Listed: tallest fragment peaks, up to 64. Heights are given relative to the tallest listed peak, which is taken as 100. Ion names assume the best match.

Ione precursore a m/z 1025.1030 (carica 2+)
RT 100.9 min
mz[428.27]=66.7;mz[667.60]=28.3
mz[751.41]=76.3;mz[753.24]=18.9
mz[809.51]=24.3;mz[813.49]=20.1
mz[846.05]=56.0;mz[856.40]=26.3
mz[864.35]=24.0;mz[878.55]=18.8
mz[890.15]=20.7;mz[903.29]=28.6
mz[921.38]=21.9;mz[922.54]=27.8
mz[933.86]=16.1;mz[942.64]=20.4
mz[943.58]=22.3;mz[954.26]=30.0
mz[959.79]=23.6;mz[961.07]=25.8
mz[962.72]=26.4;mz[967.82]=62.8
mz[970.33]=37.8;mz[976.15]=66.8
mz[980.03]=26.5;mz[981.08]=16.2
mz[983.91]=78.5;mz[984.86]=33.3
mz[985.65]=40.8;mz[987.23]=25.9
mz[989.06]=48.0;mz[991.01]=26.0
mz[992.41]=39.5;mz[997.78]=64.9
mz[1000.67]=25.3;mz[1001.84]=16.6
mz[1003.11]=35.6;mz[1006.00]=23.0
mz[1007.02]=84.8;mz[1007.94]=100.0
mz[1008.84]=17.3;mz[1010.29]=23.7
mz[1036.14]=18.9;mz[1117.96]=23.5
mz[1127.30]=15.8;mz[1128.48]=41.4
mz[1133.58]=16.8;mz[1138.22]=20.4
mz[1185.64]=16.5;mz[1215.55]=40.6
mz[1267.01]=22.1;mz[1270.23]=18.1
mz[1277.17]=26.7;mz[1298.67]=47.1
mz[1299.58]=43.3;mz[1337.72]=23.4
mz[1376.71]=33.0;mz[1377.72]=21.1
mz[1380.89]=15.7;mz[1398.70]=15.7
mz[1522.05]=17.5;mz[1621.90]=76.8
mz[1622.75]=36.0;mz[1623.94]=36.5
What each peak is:
y4 428.27
y7 751.41
y8 864.35
y9 921.38
b10 1128.48
b11 1185.64
b12 1298.67
b12 M+1 1299.58
b15 1621.90
ID: LVVDFIAQELGLPLLPPSK (90%)
PTMs: none; Chemical formula: C98H161N21O26; Mass error: -0.3 ppm; Bonds covered: 4 of 18

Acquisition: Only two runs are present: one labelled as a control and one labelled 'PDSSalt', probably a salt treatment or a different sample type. The digesting enzyme was trypsin. Peptides were fragmented with CID. Expect fragment mass errors of up to 0.5 m/z.